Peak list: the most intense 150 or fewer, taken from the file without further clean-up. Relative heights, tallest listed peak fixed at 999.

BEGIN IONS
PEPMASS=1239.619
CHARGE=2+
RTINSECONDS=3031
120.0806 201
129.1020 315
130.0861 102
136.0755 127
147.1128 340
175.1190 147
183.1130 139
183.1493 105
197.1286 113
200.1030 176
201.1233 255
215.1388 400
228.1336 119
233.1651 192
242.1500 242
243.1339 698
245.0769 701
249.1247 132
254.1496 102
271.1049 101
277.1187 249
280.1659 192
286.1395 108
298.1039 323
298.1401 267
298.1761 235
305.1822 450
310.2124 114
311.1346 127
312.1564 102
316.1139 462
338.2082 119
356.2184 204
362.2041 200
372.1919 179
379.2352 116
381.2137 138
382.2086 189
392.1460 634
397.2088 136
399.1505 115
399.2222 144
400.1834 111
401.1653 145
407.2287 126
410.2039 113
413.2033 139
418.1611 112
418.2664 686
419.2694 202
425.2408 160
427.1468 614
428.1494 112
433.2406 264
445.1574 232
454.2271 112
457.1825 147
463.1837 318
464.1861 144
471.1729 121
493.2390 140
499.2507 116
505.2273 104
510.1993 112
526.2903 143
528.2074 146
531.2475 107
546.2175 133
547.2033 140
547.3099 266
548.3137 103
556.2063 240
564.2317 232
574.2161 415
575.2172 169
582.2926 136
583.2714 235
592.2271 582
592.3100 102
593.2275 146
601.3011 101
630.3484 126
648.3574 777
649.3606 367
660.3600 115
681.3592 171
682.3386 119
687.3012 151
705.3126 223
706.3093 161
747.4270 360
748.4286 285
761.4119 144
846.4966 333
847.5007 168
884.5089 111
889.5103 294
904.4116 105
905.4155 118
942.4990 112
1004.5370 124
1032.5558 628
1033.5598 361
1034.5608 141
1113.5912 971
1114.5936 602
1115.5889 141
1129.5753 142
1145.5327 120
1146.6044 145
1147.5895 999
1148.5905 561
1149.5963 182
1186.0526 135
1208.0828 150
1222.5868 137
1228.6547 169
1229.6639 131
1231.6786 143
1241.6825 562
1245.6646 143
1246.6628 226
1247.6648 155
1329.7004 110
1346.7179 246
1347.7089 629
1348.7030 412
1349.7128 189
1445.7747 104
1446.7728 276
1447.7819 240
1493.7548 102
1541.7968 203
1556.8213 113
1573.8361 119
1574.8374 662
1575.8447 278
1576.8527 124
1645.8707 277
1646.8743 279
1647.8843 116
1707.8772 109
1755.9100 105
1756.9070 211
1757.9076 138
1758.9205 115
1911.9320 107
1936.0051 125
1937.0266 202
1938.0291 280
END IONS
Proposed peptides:
* EADEFIQAGAVTVN(deam)GEVVTELGTK 95%
Elemental formula: C107H172N26O41
Theoretical neutral mass: 2477.2173 Da
Share of listed intensity explained: 62%
Backbone bonds with an ion: 18 of 23
Residues whose order the peaks leave open: E1-D3, G9-A10, G15-E16, G22-T23
Marked peaks: 120.0806 imm(F), 129.1020 y1-H2O, 130.0861 y1-NH3, 147.1128 y1, 183.1130 int. VT-H2O, 200.1030 int. QA, 201.1233 int. VT, 215.1388 int. EL-CO, 228.1336 int. GAV, 242.1500 int. IQ, 243.1339 int. EL, 245.0769 int. DE, 249.1247 int. EF-CO, 277.1187 int. EF, 286.1395 int. GEV, 298.1039 b3-H2O, 305.1822 y3, 316.1139 b3, 392.1460 int. DEF, 401.1653 int. VN(deam)GE, 418.2664 y4, 419.2694 y4 isotope, 427.1468 b4-H2O, 428.1494 b4-H2O isotope, 445.1574 b4, 463.1837 int. ADEF, 464.1861 int. ADEF isotope, 505.2273 int. DEFI, 547.3099 y5, 548.3137 y5 isotope, 564.2317 a5, 574.2161 b5-H2O, 575.2172 b5-H2O isotope, 592.2271 b5, 593.2275 b5 isotope, 630.3484 y6-H2O, 648.3574 y6, 649.3606 y6 isotope, 687.3012 b6-H2O, 705.3126 b6, 747.4270 y7, 748.4286 y7 isotope, 846.4966 y8, 847.5007 y8 isotope, 904.4116 b8, 905.4155 b8 isotope, 1032.5558 y10, 1033.5598 y10 isotope, 1034.5608 y10 2nd isotope, 1129.5753 y11-H2O, 1147.5895 y11, 1148.5905 y11 isotope, 1149.5963 y11 2nd isotope, 1228.6547 y12-H2O, 1229.6639 y12-H2O isotope, 1246.6628 y12, 1247.6648 y12 isotope, 1329.7004 y13-H2O, 1347.7089 y13, 1348.7030 y13 isotope, 1349.7128 y13 2nd isotope, 1446.7728 y14, 1447.7819 y14 isotope, 1556.8213 y16-H2O, 1574.8374 y16, 1575.8447 y16 isotope, 1576.8527 y16 2nd isotope, 1645.8707 y17, 1646.8743 y17 isotope, 1647.8843 y17 2nd isotope, 1755.9100 y18-H2O, 1756.9070 y18-NH3, 1757.9076 y18-NH3 isotope, 1758.9205 y18-NH3 2nd isotope

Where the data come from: The sample was taken from Prevotella intermedia ATCC 25611 = DSM 20706. Protease: trypsin. Instrument for these spectra: Orbitrap Fusion Lumos.